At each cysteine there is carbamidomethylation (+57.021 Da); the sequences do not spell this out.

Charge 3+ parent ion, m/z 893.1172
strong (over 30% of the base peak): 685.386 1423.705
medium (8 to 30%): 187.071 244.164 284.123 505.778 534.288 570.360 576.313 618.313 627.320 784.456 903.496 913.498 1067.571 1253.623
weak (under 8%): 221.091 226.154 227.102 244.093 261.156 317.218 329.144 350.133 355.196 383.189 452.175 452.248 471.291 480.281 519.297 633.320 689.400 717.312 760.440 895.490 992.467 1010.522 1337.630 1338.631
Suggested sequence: MKMPKFSMPGFKAEGPEVDVNLPK
Estimated confidence: 0.90
Chemical formula: C121H193N29O33S3
Intensity explained: 43%
Backbone bonds with an ion: 8 of 23
Source protein: Neuroblast differentiation-associated protein AHNAK (AHNAK, Q09666)
Protein's organism: Homo sapiens
Stretches of unproven order: M1-E14, N21-L22, P23-K24
Peaks accounted for: [(226.15, "y2-H2O"), (244.16, "y2"), (284.12, "EGP internal"), (329.14, "DVN internal"), (383.19, "GPEV internal"), (471.29, "y4"), (505.78, "y9++"), (534.29, "y10++"), (570.36, "y5"), (685.39, "y6"), (784.46, "y7"), (895.49, "y8-H2O"), (913.50, "y8"), (1067.57, "y10")]

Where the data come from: Sample organism: Homo sapiens. Cleavage enzyme: trypsin. Fragmented using HCD.